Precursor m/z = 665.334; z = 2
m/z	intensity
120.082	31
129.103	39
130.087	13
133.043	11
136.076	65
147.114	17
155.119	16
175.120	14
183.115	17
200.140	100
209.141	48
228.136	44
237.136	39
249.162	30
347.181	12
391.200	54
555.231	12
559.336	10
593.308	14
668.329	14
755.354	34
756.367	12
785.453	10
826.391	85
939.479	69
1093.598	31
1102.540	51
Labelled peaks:
175.120,y1 +R
555.231,y4 +C(+57.02)YG
668.329,y5 +I
755.354,y6 +S
826.391,y7 +A
939.479,y8 +I
1102.540,y9 +Y
228.136,b2 +NL
391.200,b3 +Y
200.140,a2
133.043,immonium C(cam)
136.076,immonium Y
Best match: NLYIASIC(+57.02)YGR, 99%
Elemental formula: C59H92N16O17S | Monoisotopic mass: 1328.6547 Da | Explained intensity: 62% | Bond coverage: 7 of 10 | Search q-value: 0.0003 | Measured neutral mass: 1328.653 Da | Residues the ladder does not order: N1-L2, C8-G10

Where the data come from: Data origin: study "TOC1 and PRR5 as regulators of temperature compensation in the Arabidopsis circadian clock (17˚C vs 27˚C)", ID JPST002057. The sample was taken from Arabidopsis thaliana. Proteolytic enzyme: trypsin. The peptide ions were fragmented by HCD; the mass spectrometer was Orbitrap Exploris 480.